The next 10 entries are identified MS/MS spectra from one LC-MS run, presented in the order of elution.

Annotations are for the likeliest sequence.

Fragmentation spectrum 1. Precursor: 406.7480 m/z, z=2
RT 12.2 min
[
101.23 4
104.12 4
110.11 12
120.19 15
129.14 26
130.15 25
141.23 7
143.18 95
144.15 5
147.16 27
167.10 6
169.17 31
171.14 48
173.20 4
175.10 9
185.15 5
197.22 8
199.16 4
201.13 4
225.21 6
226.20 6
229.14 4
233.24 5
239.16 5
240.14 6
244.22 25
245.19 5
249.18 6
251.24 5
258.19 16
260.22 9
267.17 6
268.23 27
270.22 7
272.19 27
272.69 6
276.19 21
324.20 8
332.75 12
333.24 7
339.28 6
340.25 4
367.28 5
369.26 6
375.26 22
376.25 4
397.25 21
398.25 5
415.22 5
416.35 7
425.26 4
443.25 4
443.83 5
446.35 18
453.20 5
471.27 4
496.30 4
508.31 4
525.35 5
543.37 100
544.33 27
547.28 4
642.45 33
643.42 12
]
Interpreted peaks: y1 = 147.16 | y2 = 276.19 | y3 = 375.26 | y4 = 446.35 | y5 = 543.37 | y5²⁺ = 272.19 | y6 = 642.45 | b2 = 171.14 | b3 = 270.22 | b4 = 367.28 | y1-H2O = 129.14 | y2-H2O = 258.19 | y5-H2O = 525.35 | a2 = 143.18 | a4 = 339.28 | y3 isotope = 376.25 | y5 isotope = 544.33 | y6 isotope = 643.42
Top candidate: GIVPAVEK
How sure: very high
Modifications: none; Calculated mass: 811.4804 Da; From protein: Glutamyl-tRNA reductase (hemA, A9A333); Protein positions: 333-340

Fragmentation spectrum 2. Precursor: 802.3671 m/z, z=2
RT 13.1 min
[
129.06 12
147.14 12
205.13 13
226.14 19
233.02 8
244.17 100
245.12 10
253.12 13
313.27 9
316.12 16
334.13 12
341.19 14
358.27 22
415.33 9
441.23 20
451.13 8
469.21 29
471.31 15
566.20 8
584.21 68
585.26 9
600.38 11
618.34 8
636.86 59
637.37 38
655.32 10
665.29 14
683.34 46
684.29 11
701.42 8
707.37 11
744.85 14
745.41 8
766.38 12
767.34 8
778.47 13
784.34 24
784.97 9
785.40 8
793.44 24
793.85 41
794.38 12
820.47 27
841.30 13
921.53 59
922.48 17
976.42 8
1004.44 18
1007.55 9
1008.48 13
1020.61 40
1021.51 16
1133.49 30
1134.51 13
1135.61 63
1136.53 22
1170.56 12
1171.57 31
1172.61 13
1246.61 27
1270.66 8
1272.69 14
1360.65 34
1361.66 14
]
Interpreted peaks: y1 = 147.14 | y2 = 244.17 | y3 = 358.27 | y4 = 471.31 | y5 = 600.38 | y7 = 820.47 | y8 = 921.53 | y9 = 1020.61 | y10 = 1135.61 | y11 = 1272.69 | y11²⁺ = 636.86 | y12²⁺ = 701.42 | y13²⁺ = 744.85 | b4 = 469.21 | b5 = 584.21 | b6 = 683.34 | b7 = 784.34 | b8 = 841.30 | b9 = 1004.44 | b10 = 1133.49 | b11 = 1246.61 | b12 = 1360.65 | y1-H2O = 129.06 | y2-H2O = 226.14 | y3-NH3 = 341.19 | y6-H2O = 745.41 | b4-H2O = 451.13 | b5-H2O = 566.20 | b6-H2O = 665.29 | b7-H2O = 766.38 | a4 = 441.23 | a6 = 655.32 | a9 = 976.42 | p-H2O²⁺ = 793.85 | b5 isotope = 585.26 | b6 isotope = 684.29 | y8 isotope = 922.48 | y9 isotope = 1021.51 | b10 isotope = 1134.51 | y10 isotope = 1136.53 | b12 isotope = 1361.66
Top candidate: DSEHDVTGYELNPK
How sure: very high
Modifications: none; Calculated mass: 1602.7162 Da; From protein: Dehydrogenase (Flavoprotein)-like protein (Nmar_0359, A9A471); Protein positions: 16-29

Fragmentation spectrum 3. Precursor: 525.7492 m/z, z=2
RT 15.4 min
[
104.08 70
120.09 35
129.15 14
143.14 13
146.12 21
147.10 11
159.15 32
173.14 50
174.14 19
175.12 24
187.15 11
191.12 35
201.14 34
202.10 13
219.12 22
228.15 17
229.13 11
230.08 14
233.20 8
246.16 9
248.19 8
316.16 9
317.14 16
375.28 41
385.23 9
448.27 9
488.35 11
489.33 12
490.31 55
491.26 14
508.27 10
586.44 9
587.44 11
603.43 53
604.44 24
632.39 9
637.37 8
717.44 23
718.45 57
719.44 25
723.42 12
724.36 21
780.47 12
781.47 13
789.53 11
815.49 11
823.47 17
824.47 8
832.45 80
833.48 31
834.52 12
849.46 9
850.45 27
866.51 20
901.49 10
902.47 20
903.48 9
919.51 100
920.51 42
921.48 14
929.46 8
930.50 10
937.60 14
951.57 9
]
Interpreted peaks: y1 = 175.12 | y3 = 375.28 | y4 = 490.31 | y5 = 603.43 | y6 = 718.45 | y7 = 832.45 | y8 = 919.51 | b2 = 219.12 | b4 = 448.27 | y8-H2O = 901.49 | y8-NH3 = 902.47 | b2-H2O = 201.14 | b3-NH3 = 316.16 | a2 = 191.12 | y4 isotope = 491.26 | y5 isotope = 604.44 | y6 isotope = 719.44 | y7 isotope = 833.48 | y8-NH3 isotope = 903.48 | y8 isotope = 920.51
Top candidate: MSNDLDSLR
How sure: very high
Modifications: none; Calculated mass: 1049.4812 Da; From protein: Exonuclease SbcC (Nmar_0714, A9A4C1); Protein positions: 355-363

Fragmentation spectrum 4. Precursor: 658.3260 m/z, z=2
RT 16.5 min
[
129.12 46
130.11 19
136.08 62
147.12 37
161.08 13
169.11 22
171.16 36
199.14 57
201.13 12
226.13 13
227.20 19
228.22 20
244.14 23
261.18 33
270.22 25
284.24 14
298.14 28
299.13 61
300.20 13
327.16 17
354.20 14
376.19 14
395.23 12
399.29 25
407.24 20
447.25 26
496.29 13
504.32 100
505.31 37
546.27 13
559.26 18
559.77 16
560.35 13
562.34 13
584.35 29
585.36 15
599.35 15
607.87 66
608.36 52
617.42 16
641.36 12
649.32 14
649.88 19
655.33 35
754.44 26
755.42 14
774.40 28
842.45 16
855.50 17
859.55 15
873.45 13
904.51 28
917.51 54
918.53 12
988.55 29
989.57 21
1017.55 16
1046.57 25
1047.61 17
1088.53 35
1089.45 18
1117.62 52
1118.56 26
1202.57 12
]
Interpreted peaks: y1 = 147.12 | y2 = 261.18 | y3 = 447.25 | y4 = 584.35 | y5 = 655.33 | y6 = 754.44 | y7 = 917.51 | y8 = 1046.57 | y9 = 1117.62 | y9²⁺ = 559.26 | y10²⁺ = 607.87 | b2 = 199.14 | b3 = 270.22 | b4 = 399.29 | b5 = 562.34 | y1-H2O = 129.12 | y2-NH3 = 244.14 | a2 = 171.16 | p-H2O²⁺ = 649.32 | Y immonium = 136.08 | y4 isotope = 585.36 | y6 isotope = 755.42 | y7 isotope = 918.53 | y8 isotope = 1047.61 | y9 isotope = 1118.56
Top candidate: TPAEYVAHWNK
How sure: very high
Modifications: none; Calculated mass: 1314.6357 Da; From protein: Methionine--tRNA ligase (metG, A9A2E8); Protein positions: 67-77

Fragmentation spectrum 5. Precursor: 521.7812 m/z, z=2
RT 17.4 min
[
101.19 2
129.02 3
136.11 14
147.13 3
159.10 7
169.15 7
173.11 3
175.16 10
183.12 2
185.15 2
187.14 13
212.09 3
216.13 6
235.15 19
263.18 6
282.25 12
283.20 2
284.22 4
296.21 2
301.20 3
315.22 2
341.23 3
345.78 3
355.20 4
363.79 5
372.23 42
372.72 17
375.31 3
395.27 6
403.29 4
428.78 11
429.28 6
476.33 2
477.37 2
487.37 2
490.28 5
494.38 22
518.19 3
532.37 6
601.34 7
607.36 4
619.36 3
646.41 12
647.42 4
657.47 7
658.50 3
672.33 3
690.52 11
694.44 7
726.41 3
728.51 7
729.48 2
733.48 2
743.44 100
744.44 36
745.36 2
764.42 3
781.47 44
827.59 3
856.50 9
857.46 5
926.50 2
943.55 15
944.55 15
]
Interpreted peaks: y1 = 175.16 | y3 = 403.29 | y4 = 532.37 | y5 = 646.41 | y6 = 743.44 | y6²⁺ = 372.23 | y7 = 856.50 | y7²⁺ = 428.78 | y8 = 943.55 | b2 = 187.14 | y6-NH3 = 726.41 | y8-NH3 = 926.50 | b2-H2O = 169.15 | b3-H2O = 282.25 | b5-NH3 = 494.38 | a2 = 159.10 | y5 isotope = 647.42 | y6 isotope = 744.44 | y7 isotope = 857.46
Top candidate: VSLPNEIDR
How sure: very high
Modifications: none; Calculated mass: 1041.5455 Da; From protein: Aspartate carbamoyltransferase regulatory chain (pyrI, A9A2Q6); Protein positions: 97-105

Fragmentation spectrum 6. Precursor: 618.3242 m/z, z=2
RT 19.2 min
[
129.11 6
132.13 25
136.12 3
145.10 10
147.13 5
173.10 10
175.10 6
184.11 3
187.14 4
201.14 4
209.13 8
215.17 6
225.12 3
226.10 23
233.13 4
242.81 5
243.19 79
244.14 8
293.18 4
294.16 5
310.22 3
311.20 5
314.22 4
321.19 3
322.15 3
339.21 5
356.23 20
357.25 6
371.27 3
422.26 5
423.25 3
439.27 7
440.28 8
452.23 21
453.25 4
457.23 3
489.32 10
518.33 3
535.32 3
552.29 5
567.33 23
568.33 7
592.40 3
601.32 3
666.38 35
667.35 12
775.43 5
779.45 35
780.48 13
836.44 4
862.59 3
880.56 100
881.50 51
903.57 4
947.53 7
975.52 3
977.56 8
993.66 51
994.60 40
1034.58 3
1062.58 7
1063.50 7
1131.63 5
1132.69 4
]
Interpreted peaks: y1 = 175.10 | y3 = 452.23 | y4 = 567.33 | y5 = 666.38 | y6 = 779.45 | y7 = 880.56 | y8 = 993.66 | b2 = 243.19 | b3 = 356.23 | b4 = 457.23 | b8 = 947.53 | y7-H2O = 862.59 | y8-H2O = 975.52 | b2-H2O = 225.12 | b2-NH3 = 226.10 | b3-NH3 = 339.21 | b4-H2O = 439.27 | b4-NH3 = 440.28 | a2 = 215.17 | Y immonium = 136.12 | b3 isotope = 357.25 | y3 isotope = 453.25 | y4 isotope = 568.33 | y5 isotope = 667.35 | y6 isotope = 780.48 | y7 isotope = 881.50 | y8 isotope = 994.60
Top candidate: NQITLVDYNR
How sure: very high
Modifications: none; Calculated mass: 1234.6306 Da; From protein: Aspartyl/glutamyl-tRNA(Asn/Gln) amidotransferase subunit B (gatB, A9A1C9); Protein positions: 138-147

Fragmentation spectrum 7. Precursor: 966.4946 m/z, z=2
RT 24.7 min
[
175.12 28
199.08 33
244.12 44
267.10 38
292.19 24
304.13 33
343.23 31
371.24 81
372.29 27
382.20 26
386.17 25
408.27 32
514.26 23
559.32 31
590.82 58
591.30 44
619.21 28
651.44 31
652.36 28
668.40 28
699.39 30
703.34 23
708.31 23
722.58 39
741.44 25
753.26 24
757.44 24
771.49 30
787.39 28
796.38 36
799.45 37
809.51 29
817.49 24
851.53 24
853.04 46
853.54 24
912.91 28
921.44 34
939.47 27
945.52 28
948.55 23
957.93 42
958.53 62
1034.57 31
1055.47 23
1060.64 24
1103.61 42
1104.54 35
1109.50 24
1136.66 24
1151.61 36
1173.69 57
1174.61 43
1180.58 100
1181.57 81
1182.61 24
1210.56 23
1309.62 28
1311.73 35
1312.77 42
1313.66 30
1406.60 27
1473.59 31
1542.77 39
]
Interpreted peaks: y1 = 175.12 | y3 = 371.24 | y6 = 699.39 | y8 = 945.52 | y10 = 1173.69 | y11²⁺ = 651.44 | y14²⁺ = 796.38 | b7-H2O = 741.44 | y3 isotope = 372.29 | y10 isotope = 1174.61
Top candidate: IDISSDKNNFVVNDPVR
How sure: high
Modifications: none; Calculated mass: 1930.9749 Da; From protein: Helicase c2 (Nmar_0888, A9A273); Protein positions: 191-207

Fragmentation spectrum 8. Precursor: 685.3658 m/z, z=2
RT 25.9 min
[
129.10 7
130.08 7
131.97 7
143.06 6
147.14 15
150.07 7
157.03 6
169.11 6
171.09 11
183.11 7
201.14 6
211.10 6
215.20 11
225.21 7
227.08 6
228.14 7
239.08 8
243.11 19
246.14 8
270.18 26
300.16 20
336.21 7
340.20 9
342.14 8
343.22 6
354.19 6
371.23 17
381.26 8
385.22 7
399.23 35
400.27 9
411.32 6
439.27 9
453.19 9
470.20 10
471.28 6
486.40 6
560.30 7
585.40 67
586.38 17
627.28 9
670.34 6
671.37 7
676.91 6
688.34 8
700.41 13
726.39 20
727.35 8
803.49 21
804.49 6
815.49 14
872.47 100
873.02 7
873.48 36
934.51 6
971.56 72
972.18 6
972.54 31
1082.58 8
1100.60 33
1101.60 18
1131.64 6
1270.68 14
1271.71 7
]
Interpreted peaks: y1 = 147.14 | y2 = 246.14 | y5 = 585.40 | y6 = 700.41 | y7 = 815.49 | y8 = 872.47 | y9 = 971.56 | y9²⁺ = 486.40 | y10 = 1100.60 | y12 = 1270.68 | b2 = 157.03 | b3 = 270.18 | b4 = 399.23 | b7 = 670.34 | y2-H2O = 228.14 | y10-H2O = 1082.58 | b4-H2O = 381.26 | a4 = 371.23 | b4 isotope = 400.27 | y5 isotope = 586.38 | y10 isotope = 1101.60 | y12 isotope = 1271.71
Top candidate: VGLEVGDDPELVK
How sure: very high
Modifications: none; Calculated mass: 1368.7137 Da; From protein: Dihydroorotate dehydrogenase (pyrD, A9A3M4); Protein positions: 134-146

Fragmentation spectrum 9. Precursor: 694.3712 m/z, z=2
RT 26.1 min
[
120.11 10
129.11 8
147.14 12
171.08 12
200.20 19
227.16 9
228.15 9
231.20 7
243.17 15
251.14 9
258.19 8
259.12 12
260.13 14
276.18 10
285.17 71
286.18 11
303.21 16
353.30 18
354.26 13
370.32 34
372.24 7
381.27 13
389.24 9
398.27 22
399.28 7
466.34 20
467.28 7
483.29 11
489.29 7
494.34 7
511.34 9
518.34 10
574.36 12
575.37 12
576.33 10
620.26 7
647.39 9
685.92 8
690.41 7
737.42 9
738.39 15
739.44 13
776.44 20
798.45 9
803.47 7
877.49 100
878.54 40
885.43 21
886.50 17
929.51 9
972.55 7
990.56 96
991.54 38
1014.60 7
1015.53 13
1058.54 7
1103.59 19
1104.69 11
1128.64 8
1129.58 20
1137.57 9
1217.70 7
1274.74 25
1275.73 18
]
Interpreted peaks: y1 = 147.14 | y2 = 276.18 | y3 = 389.24 | y4 = 518.34 | y5 = 647.39 | y6 = 776.44 | y7 = 877.49 | y8 = 990.56 | y9 = 1103.59 | y10 = 1217.70 | y11 = 1274.74 | b2 = 171.08 | b3 = 285.17 | b4 = 398.27 | b5 = 511.34 | y1-H2O = 129.11 | y2-H2O = 258.19 | y2-NH3 = 259.12 | y3-NH3 = 372.24 | y8-H2O = 972.55 | b4-NH3 = 381.27 | b5-NH3 = 494.34 | a4 = 370.32 | a5 = 483.29 | b4 isotope = 399.28 | y7 isotope = 878.54 | y8 isotope = 991.54 | y9 isotope = 1104.69 | y11 isotope = 1275.73
Top candidate: IGNLLTEEEIEK
How sure: very high
Modifications: none; Calculated mass: 1386.7242 Da; From protein: NFACT RNA-binding domain-containing protein (Nmar_0055, A9A546); Protein positions: 208-219

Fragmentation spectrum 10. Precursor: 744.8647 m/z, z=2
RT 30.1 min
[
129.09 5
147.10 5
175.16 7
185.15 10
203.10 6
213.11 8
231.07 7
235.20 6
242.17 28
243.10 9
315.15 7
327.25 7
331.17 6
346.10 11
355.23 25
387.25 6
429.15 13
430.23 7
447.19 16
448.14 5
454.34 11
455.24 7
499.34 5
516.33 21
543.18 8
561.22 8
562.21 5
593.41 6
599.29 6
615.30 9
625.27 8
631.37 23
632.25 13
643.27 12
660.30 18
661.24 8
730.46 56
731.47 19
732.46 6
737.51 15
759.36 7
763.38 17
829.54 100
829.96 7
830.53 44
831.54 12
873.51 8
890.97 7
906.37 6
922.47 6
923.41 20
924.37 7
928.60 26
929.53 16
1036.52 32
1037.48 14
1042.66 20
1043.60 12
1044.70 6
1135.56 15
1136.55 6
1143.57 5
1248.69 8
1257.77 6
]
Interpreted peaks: y1 = 175.16 | y3 = 387.25 | y4 = 516.33 | y5 = 631.37 | y6 = 730.46 | y7 = 829.54 | y8 = 928.60 | y9 = 1042.66 | y10 = 1143.57 | b2 = 231.07 | b3 = 346.10 | b4 = 447.19 | b5 = 561.22 | b6 = 660.30 | b7 = 759.36 | y4-NH3 = 499.34 | b2-H2O = 213.11 | b4-H2O = 429.15 | b5-H2O = 543.18 | b6-NH3 = 643.27 | a2 = 203.10 | b4 isotope = 448.14 | b6 isotope = 661.24 | y6 isotope = 731.47 | y8 isotope = 929.53 | y9 isotope = 1043.60
Top candidate: DDDTNVVVDEVIR
How sure: very high
Modifications: none; Calculated mass: 1487.7104 Da; From protein: Uncharacterized protein (Nmar_0197, A9A1X2); Protein positions: 101-113

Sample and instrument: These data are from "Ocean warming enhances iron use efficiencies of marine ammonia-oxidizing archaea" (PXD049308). Sample: Nitrosopumilus maritimus SCM1. Proteins were cut into peptides with trypsin. Run on Orbitrap Fusion. The fragment scans are low resolution (about ±0.5 m/z).